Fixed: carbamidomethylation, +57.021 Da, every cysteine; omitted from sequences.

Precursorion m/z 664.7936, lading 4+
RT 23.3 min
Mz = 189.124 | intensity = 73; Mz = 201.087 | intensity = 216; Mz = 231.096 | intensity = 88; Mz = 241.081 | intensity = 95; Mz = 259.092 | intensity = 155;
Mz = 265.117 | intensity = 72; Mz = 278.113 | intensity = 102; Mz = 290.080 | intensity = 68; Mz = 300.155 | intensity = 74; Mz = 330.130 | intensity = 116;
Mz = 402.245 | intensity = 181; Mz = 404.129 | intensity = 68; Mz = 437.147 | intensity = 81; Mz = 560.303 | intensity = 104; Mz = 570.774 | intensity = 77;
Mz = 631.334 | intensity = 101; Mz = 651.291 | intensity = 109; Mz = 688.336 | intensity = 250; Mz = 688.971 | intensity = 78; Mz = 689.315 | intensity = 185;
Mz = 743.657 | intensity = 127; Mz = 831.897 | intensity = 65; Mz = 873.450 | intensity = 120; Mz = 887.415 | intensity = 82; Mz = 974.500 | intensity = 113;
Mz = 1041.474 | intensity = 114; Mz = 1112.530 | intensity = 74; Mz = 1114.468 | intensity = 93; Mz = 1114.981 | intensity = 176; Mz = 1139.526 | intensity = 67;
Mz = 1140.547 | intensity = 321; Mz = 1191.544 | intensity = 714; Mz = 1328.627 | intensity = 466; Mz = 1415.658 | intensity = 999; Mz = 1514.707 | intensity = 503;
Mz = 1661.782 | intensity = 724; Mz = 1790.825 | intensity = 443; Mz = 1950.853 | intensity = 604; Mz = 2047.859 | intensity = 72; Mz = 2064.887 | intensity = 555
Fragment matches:
| m/z | ion |
|---|---|
| 402.245 | y3 |
| 688.336 | y6 |
| 873.450 | y8 |
| 974.500 | y9 |
| 1191.544 | y11 |
| 1328.627 | y12 |
| 1415.658 | y13 |
| 1514.707 | y14 |
| 1661.782 | y15 |
| 1790.825 | y16 |
| 1950.853 | y17 |
| 2064.887 | y18 |
| 688.971 | y18^3 |
| 1114.468 | y19^2 |
| 300.155 | b3 |
| 2047.859 | y18-NH3 |
| 201.087 | int. AE |
| 231.096 | int. EE-CO |
| 241.081 | int. EE-H2O |
| 259.092 | int. EE |
| 278.113 | int. YN |
| 290.080 | int. CE |
| 330.130 | int. AEE |
| 437.147 | int. CEF |
Plausible peptides:
1. VAEEYNCEFVSHGCTGKGNDQVR, confident
Modified residues: only the fixed ones
Theoretical neutral mass: 2655.1442 Da
Error: +0.4 ppm
Share of listed intensity explained: 79%
Bonds covered: 14 of 22
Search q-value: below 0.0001
Species: Sordaria macrospora
Measured neutral mass: 2655.145 Da

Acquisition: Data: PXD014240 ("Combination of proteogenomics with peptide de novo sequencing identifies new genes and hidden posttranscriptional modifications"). The sample material stems from Sordaria macrospora. Conditions of this sample: strain: R19027 (wild type); genotype: wild type; genome: PRJNA391581; material: mycelium; time: 7 days; medium: BMM liquid medium; method: trypsin digestion, pH 8. Proteolytic enzyme: trypsin.